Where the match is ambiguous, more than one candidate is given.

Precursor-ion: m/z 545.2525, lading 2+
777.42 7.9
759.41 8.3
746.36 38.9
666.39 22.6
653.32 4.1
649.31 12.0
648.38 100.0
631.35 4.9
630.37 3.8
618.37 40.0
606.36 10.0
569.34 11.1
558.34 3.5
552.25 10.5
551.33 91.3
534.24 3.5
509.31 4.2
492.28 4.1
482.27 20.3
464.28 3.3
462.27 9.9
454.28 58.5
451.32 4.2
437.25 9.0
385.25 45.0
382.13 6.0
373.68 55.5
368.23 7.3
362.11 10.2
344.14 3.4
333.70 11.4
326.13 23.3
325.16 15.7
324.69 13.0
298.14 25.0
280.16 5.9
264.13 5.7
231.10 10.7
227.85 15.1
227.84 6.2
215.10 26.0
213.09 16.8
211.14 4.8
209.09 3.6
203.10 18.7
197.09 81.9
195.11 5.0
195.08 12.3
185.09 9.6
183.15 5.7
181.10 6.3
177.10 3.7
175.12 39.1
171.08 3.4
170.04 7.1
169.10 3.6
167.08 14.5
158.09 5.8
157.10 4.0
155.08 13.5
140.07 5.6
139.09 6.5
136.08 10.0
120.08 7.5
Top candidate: [Acetyl]-ATEPPS[Phospho]PLR [99%]
Modified residues: acetylation on the N-terminus and phosphorylation on S6 | Molecular formula: C44H73N12O18P | Mass error: +0.1 ppm | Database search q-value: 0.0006 | Protein: Inositol polyphosphate multikinase (IPMK, Q8NFU5) | Precursor neutral mass: 1088.490 Da
Fragment annotation:
777.42 7.9 (y7-H3PO4)
759.41 8.3 (?)
746.36 38.9 (y6)
666.39 22.6 (?)
653.32 4.1 (?)
649.31 12.0 (y5)
648.38 100.0 (y6-H3PO4)
631.35 4.9 (?)
630.37 3.8 (?)
618.37 40.0 (?)
606.36 10.0 (?)
569.34 11.1 (?)
558.34 3.5 (?)
552.25 10.5 (y4)
551.33 91.3 (y5-H3PO4)
534.24 3.5 (y4-H2O)
509.31 4.2 (?)
492.28 4.1 (?)
482.27 20.3 (?)
464.28 3.3 (?)
462.27 9.9 (?)
454.28 58.5 (y4-H3PO4)
451.32 4.2 (?)
437.25 9.0 (?)
385.25 45.0 (y3)
382.13 6.0 (?)
373.68 55.5 (y6++)
368.23 7.3 (y3-NH3)
362.11 10.2 (PPS[Phospho] internal)
344.14 3.4 (b3)
333.70 11.4 (?)
326.13 23.3 (b3-H2O)
325.16 15.7 (y5++)
324.69 13.0 (y6-H3PO4++)
298.14 25.0 (?)
280.16 5.9 (?)
264.13 5.7 (?)
231.10 10.7 (TE internal)
227.85 15.1 (?)
227.84 6.2 (?)
215.10 26.0 (b2)
213.09 16.8 (TE-H2O internal)
211.14 4.8 (PL internal)
209.09 3.6 (?)
203.10 18.7 (TE-CO internal)
197.09 81.9 (b2-H2O)
195.11 5.0 (PP internal)
195.08 12.3 (?)
185.09 9.6 (?)
183.15 5.7 (PL-CO internal)
181.10 6.3 (?)
177.10 3.7 (?)
175.12 39.1 (y1)
171.08 3.4 (?)
170.04 7.1 (?)
169.10 3.6 (?)
167.08 14.5 (?)
158.09 5.8 (y1-NH3)
157.10 4.0 (?)
155.08 13.5 (?)
140.07 5.6 (?)
139.09 6.5 (?)
136.08 10.0 (?)
120.08 7.5 (?)

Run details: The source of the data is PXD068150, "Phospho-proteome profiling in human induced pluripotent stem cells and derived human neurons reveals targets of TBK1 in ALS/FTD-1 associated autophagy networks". The material is from Homo sapiens. The study identifies TBK1 phosphorylation targets linked to ALS/FTD by comparing isogenic induced pluripotent stem cell lines with different TBK1 genotypes, both as proliferating stem cells and as induced excitatory neurons. Samples were multiplexed with TMTpro 18-plex labels and analysed by phosphoproteomics normalised to protein abundance. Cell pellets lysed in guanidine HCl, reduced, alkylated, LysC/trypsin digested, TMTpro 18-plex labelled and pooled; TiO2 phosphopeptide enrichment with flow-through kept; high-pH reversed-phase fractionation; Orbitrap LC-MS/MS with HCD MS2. Sample details: method: TMTpro 18-plex, Orbitrap HCD MS2. Protease used: trypsin. For these spectra the fragmentation method was HCD.